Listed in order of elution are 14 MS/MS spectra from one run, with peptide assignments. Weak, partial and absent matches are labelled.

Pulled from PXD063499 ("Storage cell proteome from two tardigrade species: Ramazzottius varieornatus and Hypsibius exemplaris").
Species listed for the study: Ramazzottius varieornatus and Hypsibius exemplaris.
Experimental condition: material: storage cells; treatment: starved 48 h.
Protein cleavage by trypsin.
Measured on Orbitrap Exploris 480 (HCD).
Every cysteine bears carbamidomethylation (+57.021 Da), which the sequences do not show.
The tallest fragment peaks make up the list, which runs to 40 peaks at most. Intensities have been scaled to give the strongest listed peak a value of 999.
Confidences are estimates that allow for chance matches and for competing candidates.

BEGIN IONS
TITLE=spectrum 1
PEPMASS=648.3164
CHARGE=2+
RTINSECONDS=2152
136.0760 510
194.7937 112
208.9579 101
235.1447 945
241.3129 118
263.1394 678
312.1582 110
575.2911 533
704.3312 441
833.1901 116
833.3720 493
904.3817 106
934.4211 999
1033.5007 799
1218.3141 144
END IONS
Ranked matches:
* YVVTEEGGSQAR, 0.90
Mods: none
Assigned peaks: imm(Y) = 136.0760, a2 = 235.1447, b2 = 263.1394, y6 = 575.2911, y7 = 704.3312, y8 = 833.3720, y9 = 934.4211, y10 = 1033.5007

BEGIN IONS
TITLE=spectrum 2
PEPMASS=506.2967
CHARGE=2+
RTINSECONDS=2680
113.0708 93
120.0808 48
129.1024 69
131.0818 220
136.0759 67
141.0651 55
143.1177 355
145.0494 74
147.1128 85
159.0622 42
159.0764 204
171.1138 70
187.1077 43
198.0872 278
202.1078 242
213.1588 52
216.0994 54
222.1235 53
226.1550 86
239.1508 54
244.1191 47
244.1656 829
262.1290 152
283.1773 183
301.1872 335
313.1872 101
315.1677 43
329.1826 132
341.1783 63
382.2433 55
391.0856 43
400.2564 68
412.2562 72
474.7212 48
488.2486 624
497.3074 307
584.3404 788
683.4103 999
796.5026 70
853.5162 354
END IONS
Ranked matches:
* GTGIVSGPVPK, 0.99
Mods: none
Assigned peaks: y1-H2O = 129.1024, a2 = 131.0818, b2-H2O = 141.0651, int. GI-CO = 143.1177, y1 = 147.1128, b2 = 159.0764, int. GI = 171.1138, int. VS = 187.1077, b3-H2O = 198.0872, int. IV = 213.1588, b3 = 216.0994, y2-H2O = 226.1550, y2 = 244.1656, a4 = 301.1872, b4 = 329.1826, y5 = 497.3074, y6 = 584.3404, y7 = 683.4103, y9 = 853.5162

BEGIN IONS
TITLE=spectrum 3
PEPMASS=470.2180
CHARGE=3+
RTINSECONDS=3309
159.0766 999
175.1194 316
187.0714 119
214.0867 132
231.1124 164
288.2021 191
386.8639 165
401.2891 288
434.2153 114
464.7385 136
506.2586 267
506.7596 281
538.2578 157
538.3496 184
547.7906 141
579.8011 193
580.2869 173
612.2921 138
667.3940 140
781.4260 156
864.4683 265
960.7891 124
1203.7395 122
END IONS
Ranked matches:
* DAFM[Oxidation]M[Oxidation]NEHLIR, 0.99
Mods: oxidation on M4 and oxidation on M5
Assigned peaks: a2 = 159.0766, y1 = 175.1194, b2 = 187.0714, y2 = 288.2021, y3 = 401.2891, y7++ = 464.7385, y8-CH4SO++ = 506.2586, y8-CH4SO++ M+1 = 506.7596, y8++ = 538.2578, y4 = 538.3496, y5 = 667.3940, y6 = 781.4260, y7-CH4SO = 864.4683

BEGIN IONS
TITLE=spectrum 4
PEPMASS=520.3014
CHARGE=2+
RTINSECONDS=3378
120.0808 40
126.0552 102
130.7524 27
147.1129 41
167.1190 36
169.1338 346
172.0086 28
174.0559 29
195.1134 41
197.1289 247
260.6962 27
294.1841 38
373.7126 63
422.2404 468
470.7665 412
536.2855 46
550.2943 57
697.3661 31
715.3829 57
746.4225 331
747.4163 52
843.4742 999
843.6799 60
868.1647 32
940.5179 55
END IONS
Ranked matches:
* VPPPINQFK, 0.99
Mods: none
Assigned peaks: imm(F) = 120.0808, y1 = 147.1129, int. PP-CO = 167.1190, a2 = 169.1338, int. PP = 195.1134, b2 = 197.1289, b3 = 294.1841, y6++ = 373.7126, y3 = 422.2404, y8++ = 470.7665, y4 = 536.2855, int. PPINQF = 697.3661, b7 = 746.4225, y7 = 843.4742, y8 = 940.5179

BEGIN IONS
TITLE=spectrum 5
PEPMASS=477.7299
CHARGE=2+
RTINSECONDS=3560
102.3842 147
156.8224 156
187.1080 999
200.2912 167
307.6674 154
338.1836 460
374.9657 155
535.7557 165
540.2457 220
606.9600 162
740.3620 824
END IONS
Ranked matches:
* DVSLSDYR, 0.90
Mods: none
Assigned peaks: a2 = 187.1080, y2 = 338.1836, y4 = 540.2457, y6 = 740.3620

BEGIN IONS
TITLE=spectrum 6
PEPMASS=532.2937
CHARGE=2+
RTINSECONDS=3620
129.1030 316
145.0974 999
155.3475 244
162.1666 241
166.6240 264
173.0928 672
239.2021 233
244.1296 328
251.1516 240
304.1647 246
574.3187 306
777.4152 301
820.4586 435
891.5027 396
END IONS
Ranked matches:
* TAAFVNAIEK, 0.90
Mods: none
Assigned peaks: y1-H2O = 129.1030, a2 = 145.0974, b2 = 173.0928, b3 = 244.1296, y5 = 574.3187, y7 = 820.4586, y8 = 891.5027

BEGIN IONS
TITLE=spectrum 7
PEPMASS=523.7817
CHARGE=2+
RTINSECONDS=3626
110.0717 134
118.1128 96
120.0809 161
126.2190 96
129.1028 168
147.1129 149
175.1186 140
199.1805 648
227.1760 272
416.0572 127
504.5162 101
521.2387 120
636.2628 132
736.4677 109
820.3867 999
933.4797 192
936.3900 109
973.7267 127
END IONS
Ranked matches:
* IIALDCDVK, 0.99
Mods: only the fixed ones
Assigned peaks: y1-H2O = 129.1028, y1 = 147.1129, a2 = 199.1805, b2 = 227.1760, y4 = 521.2387, y5 = 636.2628, y7 = 820.3867, y8 = 933.4797

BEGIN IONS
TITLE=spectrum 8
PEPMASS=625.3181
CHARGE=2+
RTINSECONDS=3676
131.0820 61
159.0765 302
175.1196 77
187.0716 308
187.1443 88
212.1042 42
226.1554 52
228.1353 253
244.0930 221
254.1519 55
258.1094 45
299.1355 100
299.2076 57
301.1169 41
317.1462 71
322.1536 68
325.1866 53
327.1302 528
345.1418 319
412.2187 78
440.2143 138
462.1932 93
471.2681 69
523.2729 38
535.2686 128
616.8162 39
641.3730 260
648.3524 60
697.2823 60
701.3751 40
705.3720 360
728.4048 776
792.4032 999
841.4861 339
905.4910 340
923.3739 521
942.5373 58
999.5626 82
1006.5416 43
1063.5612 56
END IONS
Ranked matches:
* DAGTISGLNVM[Oxidation]R, 0.90
Mods: oxidation on M11
Assigned peaks: a2 = 159.0765, y1 = 175.1196, b2 = 187.0716, int. LN = 228.1353, b3 = 244.0930, a4 = 317.1462, y2 = 322.1536, b4-H2O = 327.1302, b4 = 345.1418, b5-H2O = 440.2143, y4-CH4SO = 471.2681, y10-H2O++ = 523.2729, y4 = 535.2686, y6-CH4SO = 641.3730, y5 = 648.3524, y6 = 705.3720, y7-CH4SO = 728.4048, y7 = 792.4032, y8-CH4SO = 841.4861, y8 = 905.4910, y9-CH4SO = 942.5373, y10-CH4SO = 999.5626, y9 = 1006.5416, y10 = 1063.5612

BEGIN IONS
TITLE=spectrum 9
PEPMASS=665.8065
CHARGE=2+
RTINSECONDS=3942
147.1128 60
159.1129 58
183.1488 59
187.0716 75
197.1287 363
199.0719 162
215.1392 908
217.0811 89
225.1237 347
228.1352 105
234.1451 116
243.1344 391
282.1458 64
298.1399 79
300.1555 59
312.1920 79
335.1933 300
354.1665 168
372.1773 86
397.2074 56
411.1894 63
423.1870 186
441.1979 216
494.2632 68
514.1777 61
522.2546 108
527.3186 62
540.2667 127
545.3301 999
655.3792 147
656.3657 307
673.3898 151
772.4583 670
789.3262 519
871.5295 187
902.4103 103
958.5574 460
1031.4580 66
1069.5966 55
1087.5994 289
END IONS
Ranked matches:
* EGLELPGDEDEK, 0.90
Mods: none
Assigned peaks: y1 = 147.1128, b2 = 187.0716, b3-H2O = 282.1458, b3 = 300.1555, b4-H2O = 411.1894, y7 = 789.3262, y8 = 902.4103, y9 = 1031.4580
Likely also present: ELESVVQPITSK [z=2] - y2 = 234.1451, b2 = 243.1344, y3 = 335.1933, b3 = 372.1773, y5 = 545.3301, y6 = 673.3898, y7 = 772.4583, y8 = 871.5295, y9 = 958.5574, y10 = 1087.5994

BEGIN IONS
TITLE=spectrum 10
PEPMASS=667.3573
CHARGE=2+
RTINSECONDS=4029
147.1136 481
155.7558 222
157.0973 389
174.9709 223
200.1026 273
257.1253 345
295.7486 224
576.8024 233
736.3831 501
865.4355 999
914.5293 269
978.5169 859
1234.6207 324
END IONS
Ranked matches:
* VGAQLEDTM[Oxidation]LIK, 0.99
Mods: oxidation on M9
Assigned peaks: y1 = 147.1136, b2 = 157.0973, int. AQ = 200.1026, int. GAQ = 257.1253, y6 = 736.3831, y7 = 865.4355, y8 = 978.5169, y11 = 1234.6207

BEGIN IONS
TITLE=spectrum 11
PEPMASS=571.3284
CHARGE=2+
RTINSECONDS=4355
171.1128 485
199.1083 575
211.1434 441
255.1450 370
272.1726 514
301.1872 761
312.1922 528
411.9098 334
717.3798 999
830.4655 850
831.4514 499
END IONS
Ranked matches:
* TPLISLDTPGK, 0.90
Mods: none
Assigned peaks: a2 = 171.1128, b2 = 199.1083, int. PL = 211.1434, y3 = 301.1872, b3 = 312.1922, y7 = 717.3798, y8 = 830.4655

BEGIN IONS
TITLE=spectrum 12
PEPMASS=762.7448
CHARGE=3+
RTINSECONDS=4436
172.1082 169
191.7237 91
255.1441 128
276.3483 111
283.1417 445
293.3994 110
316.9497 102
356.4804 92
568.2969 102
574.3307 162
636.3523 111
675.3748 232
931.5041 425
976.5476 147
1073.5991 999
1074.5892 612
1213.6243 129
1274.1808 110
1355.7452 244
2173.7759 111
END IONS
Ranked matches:
* GVIHIDQPAPGQPSTITGQLTR, 0.60
* something unlisted, 0.40
Assigned peaks: int. PGQ = 283.1417, y5 = 574.3307, y6 = 675.3748, b9 = 931.5041, y9 = 976.5476, y10 = 1073.5991, b12 = 1213.6243, y13 = 1355.7452

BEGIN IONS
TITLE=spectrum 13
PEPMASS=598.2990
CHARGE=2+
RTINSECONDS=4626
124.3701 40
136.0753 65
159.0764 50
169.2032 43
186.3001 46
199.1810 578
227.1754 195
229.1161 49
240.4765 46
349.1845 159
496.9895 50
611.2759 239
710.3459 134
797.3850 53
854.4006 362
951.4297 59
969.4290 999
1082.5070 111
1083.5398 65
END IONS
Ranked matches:
* LLDGSVFDSSR, 0.99
Mods: none
Assigned peaks: a2 = 199.1810, b2 = 227.1754, int. LD = 229.1161, y3 = 349.1845, y5 = 611.2759, y6 = 710.3459, y7 = 797.3850, y8 = 854.4006, y9-H2O = 951.4297, y9 = 969.4290, y10 = 1082.5070

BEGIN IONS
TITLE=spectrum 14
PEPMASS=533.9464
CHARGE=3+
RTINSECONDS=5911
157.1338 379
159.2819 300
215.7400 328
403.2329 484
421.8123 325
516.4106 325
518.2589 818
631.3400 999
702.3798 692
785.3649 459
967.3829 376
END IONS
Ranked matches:
* LQGELEDLAIDVER, 0.90
Mods: none
Assigned peaks: y3 = 403.2329, y4 = 518.2589, y5 = 631.3400, y6 = 702.3798, b7 = 785.3649